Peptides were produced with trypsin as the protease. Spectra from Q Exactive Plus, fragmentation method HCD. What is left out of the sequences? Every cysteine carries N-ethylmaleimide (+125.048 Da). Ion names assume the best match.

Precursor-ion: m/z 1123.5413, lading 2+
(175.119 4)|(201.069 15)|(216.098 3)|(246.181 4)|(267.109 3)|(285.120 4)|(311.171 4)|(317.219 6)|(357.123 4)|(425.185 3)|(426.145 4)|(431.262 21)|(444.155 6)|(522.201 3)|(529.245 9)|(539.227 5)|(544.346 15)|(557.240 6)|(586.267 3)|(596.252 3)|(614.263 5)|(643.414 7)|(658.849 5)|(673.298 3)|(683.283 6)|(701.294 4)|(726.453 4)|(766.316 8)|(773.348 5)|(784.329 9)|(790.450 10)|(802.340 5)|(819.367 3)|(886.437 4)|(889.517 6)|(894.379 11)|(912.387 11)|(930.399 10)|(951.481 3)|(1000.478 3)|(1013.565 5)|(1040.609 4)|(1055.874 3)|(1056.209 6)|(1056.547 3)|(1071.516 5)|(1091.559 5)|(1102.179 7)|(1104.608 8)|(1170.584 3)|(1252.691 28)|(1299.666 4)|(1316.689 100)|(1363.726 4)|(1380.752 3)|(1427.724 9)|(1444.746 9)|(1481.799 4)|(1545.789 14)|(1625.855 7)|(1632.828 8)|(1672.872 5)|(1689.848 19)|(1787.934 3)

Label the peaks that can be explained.
m/z 216.098: int SQ
m/z 246.181: y2
m/z 317.219: y3
m/z 357.123: b3
m/z 426.145: b4-H2O
m/z 431.262: y4
m/z 444.155: b4
m/z 529.245: a5
m/z 539.227: b5-H2O
m/z 544.346: y5
m/z 557.240: b5
m/z 586.267: a6
m/z 596.252: b6-H2O
m/z 614.263: b6
m/z 643.414: y6
m/z 658.849: y12²⁺
m/z 673.298: a7
m/z 683.283: b7-H2O
m/z 701.294: b7
m/z 726.453: y7-CH4SO
m/z 784.329: b8-H2O
m/z 790.450: y7
m/z 802.340: b8
m/z 889.517: y8
m/z 912.387: b9-H2O
m/z 930.399: b9
m/z 1040.609: y10-CH4SO
m/z 1104.608: y10
m/z 1252.691: y12-CH4SO
m/z 1299.666: y12-NH3
m/z 1316.689: y12
m/z 1380.752: y13-CH4SO
m/z 1427.724: y13-NH3
m/z 1444.746: y13
m/z 1481.799: y14-CH4SO
m/z 1545.789: y14
m/z 1625.855: y16-CH4SO
m/z 1632.828: y15
m/z 1689.848: y16

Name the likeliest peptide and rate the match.
GACSLGSTQPDSQVM[+15.9949]VINAVK
Estimated confidence: 0.99
Other candidates: nothing close

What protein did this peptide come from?
Rhea, isoform B (rhea, Q9VSL8), residues 2074 to 2094 (other genes whose proteins hold it: 1).

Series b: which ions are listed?
b3, b4, b5, b6, b7, b8 and b9.